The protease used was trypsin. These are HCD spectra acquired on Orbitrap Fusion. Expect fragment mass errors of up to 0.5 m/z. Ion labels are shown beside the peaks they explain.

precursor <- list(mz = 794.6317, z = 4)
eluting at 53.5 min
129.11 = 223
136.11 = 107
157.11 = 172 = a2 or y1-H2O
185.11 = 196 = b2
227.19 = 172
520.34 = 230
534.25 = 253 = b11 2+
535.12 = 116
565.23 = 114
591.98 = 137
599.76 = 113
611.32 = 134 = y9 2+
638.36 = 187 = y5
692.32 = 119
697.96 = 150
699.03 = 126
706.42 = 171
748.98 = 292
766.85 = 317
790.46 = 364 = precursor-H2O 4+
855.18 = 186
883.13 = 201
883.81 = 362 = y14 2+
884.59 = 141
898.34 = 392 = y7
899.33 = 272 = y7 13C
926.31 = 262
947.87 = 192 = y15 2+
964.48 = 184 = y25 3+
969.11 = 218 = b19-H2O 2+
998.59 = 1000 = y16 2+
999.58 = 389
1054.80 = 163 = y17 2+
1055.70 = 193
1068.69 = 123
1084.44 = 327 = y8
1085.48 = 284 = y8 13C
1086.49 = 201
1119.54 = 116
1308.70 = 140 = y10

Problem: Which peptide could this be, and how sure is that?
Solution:
#1 LATDKGLSGSHLTEQTEVSHWMEFSQTR [very strong]

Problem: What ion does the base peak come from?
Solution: m/z 998.59 is labelled y16 2+, which refers to the last 16 residues (TEQTEVSHWMEFSQTR), charge 2+.

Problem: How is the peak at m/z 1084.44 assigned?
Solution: m/z 1084.44 corresponds to y8, i.e. the last 8 residues (WMEFSQTR), charge 1+.